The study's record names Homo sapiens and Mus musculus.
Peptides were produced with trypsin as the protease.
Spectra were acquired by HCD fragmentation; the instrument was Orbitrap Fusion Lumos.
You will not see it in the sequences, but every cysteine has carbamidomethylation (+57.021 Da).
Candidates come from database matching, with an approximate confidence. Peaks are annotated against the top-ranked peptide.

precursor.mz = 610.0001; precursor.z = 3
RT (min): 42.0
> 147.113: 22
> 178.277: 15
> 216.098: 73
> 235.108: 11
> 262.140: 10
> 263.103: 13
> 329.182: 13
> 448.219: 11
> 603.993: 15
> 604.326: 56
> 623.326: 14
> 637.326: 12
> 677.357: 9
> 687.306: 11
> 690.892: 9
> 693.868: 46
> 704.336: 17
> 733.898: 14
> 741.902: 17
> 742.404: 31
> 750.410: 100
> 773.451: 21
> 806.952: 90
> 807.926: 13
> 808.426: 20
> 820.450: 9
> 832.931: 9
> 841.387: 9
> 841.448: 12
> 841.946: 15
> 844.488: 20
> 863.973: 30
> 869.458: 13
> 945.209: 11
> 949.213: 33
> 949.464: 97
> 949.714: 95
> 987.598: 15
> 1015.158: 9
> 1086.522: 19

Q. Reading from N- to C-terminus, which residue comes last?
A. Lysine, symbol K.

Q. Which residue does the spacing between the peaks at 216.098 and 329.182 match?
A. It works out to 113.084, which fits leucine or isoleucine (L/I) (residue mass 113.084).

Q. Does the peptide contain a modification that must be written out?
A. No.

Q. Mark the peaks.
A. 147.113 y(1)+ +K; 262.140 y(2)+ +D; 448.219 y(3)+ +W; 704.336 y(5)+ +QQ; 637.326 y(9)++; 693.868 y(10)++ +L; 750.410 y(11)++ +L; 806.952 y(12)++ +I; 863.973 y(13)++ +N; 216.098 b(2)+ +TN; 329.182 b(3)+ +I; 987.598 b(8)+; 690.892 b(11)++ +HQQ; 841.448 b(13)++ +WD; 687.306 y(5)-NH3+; 741.902 y(11)-NH3++; 832.931 b(13)-NH3++; 603.993 prec-H2O+++; 604.326 prec-NH3+++; 841.946 b(13)++ M+1

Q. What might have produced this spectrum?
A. TNILLRYLHQQWDK
Match probability: 99%
Other contenders: nothing close

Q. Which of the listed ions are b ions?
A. b2, b3, b8, b11 and b13.

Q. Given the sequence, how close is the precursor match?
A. The error is -0.4 ppm relative to the theoretical m/z of 610.0003.

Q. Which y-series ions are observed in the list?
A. y1, y2, y3, y5, y9, y10, y11, y12 and y13.